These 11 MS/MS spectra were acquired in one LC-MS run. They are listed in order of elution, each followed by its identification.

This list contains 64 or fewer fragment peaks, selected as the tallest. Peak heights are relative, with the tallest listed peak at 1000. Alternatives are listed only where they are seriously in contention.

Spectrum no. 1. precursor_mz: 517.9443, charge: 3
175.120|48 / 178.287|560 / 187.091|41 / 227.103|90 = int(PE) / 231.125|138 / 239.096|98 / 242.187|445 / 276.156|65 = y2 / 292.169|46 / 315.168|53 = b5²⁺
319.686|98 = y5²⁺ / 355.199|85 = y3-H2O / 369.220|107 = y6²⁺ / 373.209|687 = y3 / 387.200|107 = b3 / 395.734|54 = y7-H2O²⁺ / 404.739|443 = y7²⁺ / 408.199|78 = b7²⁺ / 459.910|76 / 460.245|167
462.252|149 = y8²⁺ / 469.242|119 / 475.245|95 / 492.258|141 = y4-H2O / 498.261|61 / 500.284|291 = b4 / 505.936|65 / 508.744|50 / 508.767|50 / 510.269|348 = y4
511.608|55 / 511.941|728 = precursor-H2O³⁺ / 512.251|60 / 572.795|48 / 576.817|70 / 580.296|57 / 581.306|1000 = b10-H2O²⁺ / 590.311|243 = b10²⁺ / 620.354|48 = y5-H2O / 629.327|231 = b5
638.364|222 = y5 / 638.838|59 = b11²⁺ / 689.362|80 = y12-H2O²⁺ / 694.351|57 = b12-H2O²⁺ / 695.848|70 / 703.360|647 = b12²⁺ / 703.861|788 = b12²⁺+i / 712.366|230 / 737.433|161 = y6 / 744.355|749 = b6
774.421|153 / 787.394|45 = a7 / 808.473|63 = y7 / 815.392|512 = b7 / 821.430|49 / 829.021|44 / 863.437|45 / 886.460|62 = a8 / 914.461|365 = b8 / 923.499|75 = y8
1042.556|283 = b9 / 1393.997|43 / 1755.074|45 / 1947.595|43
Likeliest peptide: RETLEDAVKHPEK [confident]
Calculated monoisotopic mass: 1550.8053 Da | Protein match: Autonomous glycyl radical cofactor (grcA, P68067) | Organism: Escherichia coli

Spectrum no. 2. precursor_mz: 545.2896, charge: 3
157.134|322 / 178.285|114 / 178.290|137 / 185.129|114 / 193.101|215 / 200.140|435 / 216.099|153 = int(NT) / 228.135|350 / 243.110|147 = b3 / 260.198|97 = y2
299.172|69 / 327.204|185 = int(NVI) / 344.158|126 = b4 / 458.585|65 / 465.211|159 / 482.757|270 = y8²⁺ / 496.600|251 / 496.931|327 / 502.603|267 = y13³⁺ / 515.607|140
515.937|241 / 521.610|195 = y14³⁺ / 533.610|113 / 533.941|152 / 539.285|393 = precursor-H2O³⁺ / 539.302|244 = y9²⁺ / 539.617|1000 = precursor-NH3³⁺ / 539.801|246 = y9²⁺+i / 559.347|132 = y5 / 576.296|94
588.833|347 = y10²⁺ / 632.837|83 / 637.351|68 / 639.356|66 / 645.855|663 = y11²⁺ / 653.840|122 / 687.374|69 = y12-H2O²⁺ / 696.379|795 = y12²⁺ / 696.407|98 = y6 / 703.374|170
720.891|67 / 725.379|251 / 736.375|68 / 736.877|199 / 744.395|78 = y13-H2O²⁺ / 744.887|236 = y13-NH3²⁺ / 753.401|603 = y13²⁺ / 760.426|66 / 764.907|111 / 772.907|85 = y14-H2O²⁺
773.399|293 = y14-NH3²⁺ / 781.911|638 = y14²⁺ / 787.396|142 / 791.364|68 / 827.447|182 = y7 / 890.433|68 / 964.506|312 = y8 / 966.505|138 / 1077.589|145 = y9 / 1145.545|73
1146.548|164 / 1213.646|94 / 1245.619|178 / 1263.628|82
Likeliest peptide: AGNTNVIHMHGELLK [confident]
Calculated monoisotopic mass: 1632.8406 Da | Protein match: NAD-dependent protein deacylase (cobB, Q8X8E0) | Organism: Escherichia coli

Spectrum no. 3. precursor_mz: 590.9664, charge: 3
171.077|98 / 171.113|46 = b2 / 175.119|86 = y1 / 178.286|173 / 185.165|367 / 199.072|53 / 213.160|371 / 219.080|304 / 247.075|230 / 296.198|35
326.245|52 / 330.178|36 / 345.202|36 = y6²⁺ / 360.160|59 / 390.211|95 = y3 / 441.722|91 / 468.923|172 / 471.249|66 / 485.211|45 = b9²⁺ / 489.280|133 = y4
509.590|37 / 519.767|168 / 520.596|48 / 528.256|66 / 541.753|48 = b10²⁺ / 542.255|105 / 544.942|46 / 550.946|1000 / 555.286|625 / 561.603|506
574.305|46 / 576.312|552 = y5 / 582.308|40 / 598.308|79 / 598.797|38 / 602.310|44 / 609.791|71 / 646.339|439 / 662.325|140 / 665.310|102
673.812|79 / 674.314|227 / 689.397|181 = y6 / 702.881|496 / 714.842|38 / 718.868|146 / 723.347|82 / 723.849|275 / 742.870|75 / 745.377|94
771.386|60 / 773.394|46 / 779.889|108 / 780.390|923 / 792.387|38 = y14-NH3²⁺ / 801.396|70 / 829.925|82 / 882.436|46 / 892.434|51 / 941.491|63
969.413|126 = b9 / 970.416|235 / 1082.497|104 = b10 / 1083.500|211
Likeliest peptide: AVVM[+15.9949]DHDANIISVSQR [fairly confident]
Calculated monoisotopic mass: 1769.8730 Da | Protein match: Glycerol kinase (glpK, P0A6F4) | Organism: Escherichia coli

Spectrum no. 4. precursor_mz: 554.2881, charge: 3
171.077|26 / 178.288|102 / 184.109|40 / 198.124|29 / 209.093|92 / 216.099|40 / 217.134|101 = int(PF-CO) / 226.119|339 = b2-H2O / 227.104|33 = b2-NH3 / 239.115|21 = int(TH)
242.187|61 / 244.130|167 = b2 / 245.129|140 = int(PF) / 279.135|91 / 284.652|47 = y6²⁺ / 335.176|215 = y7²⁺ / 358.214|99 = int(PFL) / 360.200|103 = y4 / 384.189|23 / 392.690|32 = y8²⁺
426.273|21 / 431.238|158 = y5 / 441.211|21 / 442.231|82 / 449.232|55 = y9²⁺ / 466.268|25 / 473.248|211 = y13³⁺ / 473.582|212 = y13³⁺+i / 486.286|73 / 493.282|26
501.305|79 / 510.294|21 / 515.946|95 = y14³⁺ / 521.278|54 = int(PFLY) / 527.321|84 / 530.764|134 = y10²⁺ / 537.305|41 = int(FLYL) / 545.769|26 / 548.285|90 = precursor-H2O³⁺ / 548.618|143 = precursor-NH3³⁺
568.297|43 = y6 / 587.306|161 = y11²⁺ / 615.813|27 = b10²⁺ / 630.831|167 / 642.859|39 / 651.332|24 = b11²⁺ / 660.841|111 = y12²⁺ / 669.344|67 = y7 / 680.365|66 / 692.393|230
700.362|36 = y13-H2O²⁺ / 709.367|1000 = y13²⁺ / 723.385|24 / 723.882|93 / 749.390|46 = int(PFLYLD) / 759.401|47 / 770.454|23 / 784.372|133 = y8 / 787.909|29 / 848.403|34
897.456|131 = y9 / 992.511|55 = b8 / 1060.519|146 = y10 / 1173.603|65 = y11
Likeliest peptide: DKPFLYLDTHAGAGR [confident]
Calculated monoisotopic mass: 1659.8369 Da | Protein match: Ribosomal RNA large subunit methyltransferase J (rlmJ, P37634) | Organism: Escherichia coli

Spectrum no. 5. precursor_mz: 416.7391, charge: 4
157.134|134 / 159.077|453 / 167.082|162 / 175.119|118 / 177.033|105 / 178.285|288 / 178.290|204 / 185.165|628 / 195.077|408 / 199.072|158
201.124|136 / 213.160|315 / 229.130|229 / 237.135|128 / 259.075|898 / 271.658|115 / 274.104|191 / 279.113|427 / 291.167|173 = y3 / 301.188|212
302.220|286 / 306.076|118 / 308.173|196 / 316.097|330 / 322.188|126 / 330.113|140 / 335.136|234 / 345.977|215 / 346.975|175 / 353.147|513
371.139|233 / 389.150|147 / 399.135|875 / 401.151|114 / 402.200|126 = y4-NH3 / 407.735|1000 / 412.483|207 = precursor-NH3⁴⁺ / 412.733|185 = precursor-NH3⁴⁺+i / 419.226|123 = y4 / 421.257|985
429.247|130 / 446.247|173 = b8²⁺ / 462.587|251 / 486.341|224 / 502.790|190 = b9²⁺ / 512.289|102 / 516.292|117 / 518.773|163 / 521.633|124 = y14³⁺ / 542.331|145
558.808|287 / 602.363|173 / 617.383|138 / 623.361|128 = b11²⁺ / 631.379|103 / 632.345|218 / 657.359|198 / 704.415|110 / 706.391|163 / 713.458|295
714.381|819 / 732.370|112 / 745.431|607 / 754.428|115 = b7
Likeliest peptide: TFHALALHIIQQGSK [fairly confident]
Calculated monoisotopic mass: 1662.9206 Da | Protein match: DNA helicase IV (helD, P15038) | Organism: Escherichia coli

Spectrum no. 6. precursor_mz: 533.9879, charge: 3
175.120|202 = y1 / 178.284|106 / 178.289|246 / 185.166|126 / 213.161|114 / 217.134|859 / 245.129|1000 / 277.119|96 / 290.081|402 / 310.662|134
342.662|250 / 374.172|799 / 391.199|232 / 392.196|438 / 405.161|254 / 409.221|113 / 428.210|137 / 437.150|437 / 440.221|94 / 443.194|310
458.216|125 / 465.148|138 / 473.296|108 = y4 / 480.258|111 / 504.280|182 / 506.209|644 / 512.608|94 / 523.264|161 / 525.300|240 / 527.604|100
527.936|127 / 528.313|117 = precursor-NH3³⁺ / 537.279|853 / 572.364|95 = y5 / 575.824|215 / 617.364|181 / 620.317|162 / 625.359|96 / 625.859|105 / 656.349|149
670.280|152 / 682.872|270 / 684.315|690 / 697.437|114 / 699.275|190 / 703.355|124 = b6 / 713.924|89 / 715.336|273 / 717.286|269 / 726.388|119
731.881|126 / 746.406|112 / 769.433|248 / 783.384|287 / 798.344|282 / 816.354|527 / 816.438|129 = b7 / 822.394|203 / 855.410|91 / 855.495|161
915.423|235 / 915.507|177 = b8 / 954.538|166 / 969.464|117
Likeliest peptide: IGNRFDLVLVAARR [fairly confident]
Calculated monoisotopic mass: 1598.9369 Da | Protein match: DNA-directed RNA polymerase subunit omega (rpoZ, P0A802) | Organism: Escherichia coli

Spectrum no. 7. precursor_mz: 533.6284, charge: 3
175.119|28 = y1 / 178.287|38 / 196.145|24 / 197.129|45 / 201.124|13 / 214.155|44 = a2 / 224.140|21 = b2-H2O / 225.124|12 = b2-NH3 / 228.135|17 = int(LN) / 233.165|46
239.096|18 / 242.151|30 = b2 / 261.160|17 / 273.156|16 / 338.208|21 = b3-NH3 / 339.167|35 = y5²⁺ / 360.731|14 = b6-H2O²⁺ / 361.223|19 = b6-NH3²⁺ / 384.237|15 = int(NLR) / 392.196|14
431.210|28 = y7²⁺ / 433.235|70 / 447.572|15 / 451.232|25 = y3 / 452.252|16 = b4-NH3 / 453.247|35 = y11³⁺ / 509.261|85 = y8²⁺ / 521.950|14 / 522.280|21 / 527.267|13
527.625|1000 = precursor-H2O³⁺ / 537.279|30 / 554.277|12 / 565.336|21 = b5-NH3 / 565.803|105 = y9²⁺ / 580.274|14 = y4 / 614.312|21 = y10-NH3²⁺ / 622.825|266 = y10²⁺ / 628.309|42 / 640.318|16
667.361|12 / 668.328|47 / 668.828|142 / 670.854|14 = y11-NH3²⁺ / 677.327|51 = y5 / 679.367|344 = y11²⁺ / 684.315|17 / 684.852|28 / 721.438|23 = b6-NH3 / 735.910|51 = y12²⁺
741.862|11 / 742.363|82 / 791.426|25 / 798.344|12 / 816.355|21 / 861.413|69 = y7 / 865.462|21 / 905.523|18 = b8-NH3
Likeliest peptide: QLLNLRPSPEFER [confident]
Calculated monoisotopic mass: 1597.8576 Da | Protein match: Ethanolamine ammonia-lyase large subunit (eutB, P0AEJ7) | Organism: Escherichia coli

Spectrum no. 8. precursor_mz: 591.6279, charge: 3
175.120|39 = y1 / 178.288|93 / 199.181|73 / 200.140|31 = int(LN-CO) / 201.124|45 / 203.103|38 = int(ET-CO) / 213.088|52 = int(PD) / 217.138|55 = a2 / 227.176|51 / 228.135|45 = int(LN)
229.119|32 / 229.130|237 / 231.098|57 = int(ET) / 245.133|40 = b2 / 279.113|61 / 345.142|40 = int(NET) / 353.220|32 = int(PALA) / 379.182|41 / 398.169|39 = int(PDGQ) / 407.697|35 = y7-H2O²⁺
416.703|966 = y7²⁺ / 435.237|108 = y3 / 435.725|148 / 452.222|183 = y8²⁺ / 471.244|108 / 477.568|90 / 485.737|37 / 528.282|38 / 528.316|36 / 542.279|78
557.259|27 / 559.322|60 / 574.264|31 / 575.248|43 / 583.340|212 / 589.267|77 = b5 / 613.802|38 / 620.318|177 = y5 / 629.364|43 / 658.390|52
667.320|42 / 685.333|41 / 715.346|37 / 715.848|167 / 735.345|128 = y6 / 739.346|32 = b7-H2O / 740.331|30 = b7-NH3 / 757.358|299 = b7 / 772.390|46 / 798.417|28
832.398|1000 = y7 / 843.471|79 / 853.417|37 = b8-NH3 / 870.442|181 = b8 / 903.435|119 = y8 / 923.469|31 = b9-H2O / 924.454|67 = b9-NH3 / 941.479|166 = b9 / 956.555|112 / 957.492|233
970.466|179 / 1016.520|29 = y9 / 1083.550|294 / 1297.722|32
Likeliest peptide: MLNETPALAPDGQPYR [confident]
Calculated monoisotopic mass: 1771.8563 Da | Protein match: Aldose 1-epimerase (galM, P0A9C3) | Organism: Escherichia coli

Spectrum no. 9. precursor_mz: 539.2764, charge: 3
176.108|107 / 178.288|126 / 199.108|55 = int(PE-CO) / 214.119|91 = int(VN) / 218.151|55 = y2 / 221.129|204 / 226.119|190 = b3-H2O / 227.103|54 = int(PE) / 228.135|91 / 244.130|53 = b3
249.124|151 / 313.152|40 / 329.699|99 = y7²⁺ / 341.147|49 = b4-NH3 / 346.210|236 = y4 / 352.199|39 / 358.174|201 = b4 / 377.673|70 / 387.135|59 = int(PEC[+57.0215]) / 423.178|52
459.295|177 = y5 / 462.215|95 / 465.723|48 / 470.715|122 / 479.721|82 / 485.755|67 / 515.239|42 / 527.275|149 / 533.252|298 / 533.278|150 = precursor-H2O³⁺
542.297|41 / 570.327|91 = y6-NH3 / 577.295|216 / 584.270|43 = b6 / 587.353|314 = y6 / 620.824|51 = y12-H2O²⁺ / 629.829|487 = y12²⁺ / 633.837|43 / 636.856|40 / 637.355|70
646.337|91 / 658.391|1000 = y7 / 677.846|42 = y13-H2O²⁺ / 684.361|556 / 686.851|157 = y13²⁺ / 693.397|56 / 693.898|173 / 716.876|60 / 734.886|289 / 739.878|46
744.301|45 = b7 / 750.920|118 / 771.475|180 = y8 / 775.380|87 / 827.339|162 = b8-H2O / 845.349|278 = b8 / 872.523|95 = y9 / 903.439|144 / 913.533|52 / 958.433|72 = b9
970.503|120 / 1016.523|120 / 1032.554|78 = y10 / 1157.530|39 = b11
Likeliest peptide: GSVNPEC[+57.0215]TLAQLGAAK [confident]
Calculated monoisotopic mass: 1614.8036 Da | Protein match: Isocitrate lyase (aceA, P0A9G6) | Organism: Escherichia coli

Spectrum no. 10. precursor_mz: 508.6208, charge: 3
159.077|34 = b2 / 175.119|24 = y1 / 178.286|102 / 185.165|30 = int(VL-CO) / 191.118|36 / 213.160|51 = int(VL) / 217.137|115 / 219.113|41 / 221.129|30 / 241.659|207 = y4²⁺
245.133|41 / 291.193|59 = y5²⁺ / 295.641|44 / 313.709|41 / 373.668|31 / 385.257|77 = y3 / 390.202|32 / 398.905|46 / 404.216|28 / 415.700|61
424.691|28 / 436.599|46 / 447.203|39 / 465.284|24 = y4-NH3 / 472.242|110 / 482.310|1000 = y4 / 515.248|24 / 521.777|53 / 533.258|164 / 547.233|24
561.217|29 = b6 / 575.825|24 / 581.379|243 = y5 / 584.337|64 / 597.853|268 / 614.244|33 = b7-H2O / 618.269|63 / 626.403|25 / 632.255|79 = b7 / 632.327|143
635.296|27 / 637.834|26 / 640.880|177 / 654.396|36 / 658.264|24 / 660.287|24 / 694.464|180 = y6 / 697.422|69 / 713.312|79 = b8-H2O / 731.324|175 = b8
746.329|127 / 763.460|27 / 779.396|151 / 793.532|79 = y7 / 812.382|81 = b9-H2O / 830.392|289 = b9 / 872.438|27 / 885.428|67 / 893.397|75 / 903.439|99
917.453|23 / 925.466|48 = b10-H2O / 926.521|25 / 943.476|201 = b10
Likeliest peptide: ASGTDEAVVLVPPIR [confident]
Calculated monoisotopic mass: 1522.8355 Da | Protein match: Large ribosomal subunit assembly factor BipA (bipA, P0A3B3) | Organism: Escherichia coli

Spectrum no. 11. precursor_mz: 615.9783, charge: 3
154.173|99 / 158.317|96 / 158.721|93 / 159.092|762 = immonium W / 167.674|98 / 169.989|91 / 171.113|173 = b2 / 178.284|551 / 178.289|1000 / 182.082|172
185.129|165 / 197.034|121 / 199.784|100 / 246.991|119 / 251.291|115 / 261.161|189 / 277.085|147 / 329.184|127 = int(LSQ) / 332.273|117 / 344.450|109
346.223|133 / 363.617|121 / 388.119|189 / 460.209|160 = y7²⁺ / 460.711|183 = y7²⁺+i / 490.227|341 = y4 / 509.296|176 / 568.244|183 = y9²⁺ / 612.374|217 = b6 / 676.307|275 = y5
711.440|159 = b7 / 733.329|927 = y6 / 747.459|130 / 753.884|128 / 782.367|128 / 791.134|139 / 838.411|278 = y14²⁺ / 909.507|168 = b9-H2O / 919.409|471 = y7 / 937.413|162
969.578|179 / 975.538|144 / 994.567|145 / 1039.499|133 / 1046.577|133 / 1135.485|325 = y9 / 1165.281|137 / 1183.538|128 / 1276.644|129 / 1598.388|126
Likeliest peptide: AVLSQLVSEWGWDEAR [fairly confident]
Calculated monoisotopic mass: 1844.9057 Da | Protein match: Adenylate cyclase (cyaA, Q8XAP1) | Organism: Escherichia coli

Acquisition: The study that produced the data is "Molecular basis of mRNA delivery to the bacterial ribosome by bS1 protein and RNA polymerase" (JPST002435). The sample material stems from Escherichia coli. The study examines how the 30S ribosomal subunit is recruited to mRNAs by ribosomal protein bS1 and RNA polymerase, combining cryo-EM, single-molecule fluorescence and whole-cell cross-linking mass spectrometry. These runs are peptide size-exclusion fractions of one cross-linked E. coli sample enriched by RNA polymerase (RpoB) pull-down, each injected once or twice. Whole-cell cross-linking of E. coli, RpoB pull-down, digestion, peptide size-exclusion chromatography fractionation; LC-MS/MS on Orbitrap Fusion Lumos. Digested with trypsin. Spectra were recorded on Orbitrap Fusion Lumos using HCD fragmentation.